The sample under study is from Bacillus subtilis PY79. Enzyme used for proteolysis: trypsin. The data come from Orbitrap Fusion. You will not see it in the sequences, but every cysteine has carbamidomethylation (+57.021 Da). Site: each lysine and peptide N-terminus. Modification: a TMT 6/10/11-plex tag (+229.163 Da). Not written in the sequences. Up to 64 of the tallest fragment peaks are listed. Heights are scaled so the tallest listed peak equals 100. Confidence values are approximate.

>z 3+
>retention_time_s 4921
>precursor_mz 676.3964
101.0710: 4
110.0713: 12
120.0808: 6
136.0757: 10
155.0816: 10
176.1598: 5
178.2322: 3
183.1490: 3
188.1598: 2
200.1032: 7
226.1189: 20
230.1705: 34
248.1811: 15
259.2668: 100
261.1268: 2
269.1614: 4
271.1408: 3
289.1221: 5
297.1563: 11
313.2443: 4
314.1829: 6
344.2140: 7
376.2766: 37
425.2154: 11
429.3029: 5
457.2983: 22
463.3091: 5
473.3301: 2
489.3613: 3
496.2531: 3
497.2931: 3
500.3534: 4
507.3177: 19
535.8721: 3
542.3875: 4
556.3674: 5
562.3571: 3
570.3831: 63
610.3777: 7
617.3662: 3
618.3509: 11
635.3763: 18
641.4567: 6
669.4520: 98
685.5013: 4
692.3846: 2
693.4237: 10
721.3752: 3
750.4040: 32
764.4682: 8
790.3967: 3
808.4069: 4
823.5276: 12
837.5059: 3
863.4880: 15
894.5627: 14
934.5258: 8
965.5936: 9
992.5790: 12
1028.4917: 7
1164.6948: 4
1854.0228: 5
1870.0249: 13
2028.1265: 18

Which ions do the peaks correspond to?
  376.2766 y1
  507.3177 y2
  635.3763 y3
  750.4040 y4
  863.4880 y5
  934.5258 y6
  344.2140 b1
  457.2983 b2
  570.3831 b3
  669.4520 b4
  823.5276 b6
  894.5627 b7
  965.5936 b8
  1164.6948 b10
  617.3662 y3-18
  618.3509 y3-17
  429.3029 a2
  542.3875 a3
  641.4567 a4
  155.0816 int PG
  200.1032 int AQ
  226.1189 int PGA
  271.1408 int AAQ
  297.1563 int PGAA
  425.2154 int PGAAQ
  496.2531 int PGAAQA
  101.0710 imm Q
  230.1705 tag ion

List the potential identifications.
NLLVPGAAQAIDQMK
Estimated probability: 0.99
Alternative assignments: none close